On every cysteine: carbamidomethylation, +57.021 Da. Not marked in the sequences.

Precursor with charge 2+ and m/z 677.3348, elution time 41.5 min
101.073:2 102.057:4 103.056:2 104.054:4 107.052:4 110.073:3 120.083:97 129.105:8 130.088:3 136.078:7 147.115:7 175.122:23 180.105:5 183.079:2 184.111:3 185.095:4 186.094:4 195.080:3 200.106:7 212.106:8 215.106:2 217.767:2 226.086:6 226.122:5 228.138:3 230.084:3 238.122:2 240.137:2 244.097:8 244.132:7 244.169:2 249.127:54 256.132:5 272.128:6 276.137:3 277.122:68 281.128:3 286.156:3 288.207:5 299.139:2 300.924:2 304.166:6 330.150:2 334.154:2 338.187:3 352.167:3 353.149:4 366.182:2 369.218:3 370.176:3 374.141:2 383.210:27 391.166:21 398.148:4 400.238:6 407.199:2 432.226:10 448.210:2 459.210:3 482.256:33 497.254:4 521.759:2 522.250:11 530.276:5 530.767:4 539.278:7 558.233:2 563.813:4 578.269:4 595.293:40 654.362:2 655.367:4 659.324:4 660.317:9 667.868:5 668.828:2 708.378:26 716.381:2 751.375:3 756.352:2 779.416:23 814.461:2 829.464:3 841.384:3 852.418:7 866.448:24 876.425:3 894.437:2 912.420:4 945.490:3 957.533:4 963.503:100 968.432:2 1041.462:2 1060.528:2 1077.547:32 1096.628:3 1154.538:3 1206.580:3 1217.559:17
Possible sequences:
1) FENPSAIYQER | near certain, 99%
Mods: none
Precursor error: +14.0 ppm
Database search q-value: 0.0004
Observed mass: 1352.655 Da
Order not shown by the fragments: F1-E2
Fragment assignments: 963.503 is y8, 120.083 is Imm-F, 277.122 is b2, 249.127 is a2, 595.293 is y4, 482.256 is y8(2+), 1077.547 is y9, 708.378 is y5, 866.448 is y7, 175.122 is y1, 779.416 is y6, 391.166 is b3, 432.226 is y3, 212.106 is int NP, 244.097 is int EN, 539.278 is y9(2+), 136.078 is Imm-Y, 226.086 is int EN-H2O, 304.166 is y2, 530.276 is y9-H2O(2+), 256.132 is int PSA, 185.095 is int PS, 530.767 is y9-NH3(2+), 102.057 is Imm-E, 578.269 is y4-NH3, 945.490 is y8-H2O, 281.128 is int NPS-H2O, 184.111 is int NP-CO, 370.176 is int NPSA, 286.156 is y2-H2O, 369.218 is int PSAI, 238.122 is int PSA-H2O, 101.073 is Imm-Q, 558.233 is b5-NH3, 668.828 is precursor-NH3(2+), 374.141 is b3-NH3, 1060.528 is y9-NH3, 299.139 is int NPS

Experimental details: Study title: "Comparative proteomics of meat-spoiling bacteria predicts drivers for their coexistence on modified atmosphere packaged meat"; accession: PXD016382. The sample: material: bacterial cells; medium: meat simulation medium; time: exponential growth phase. Enzymatic digestion was performed using trypsin. Instrument and fragmentation method: Q Exactive HF-X, HCD.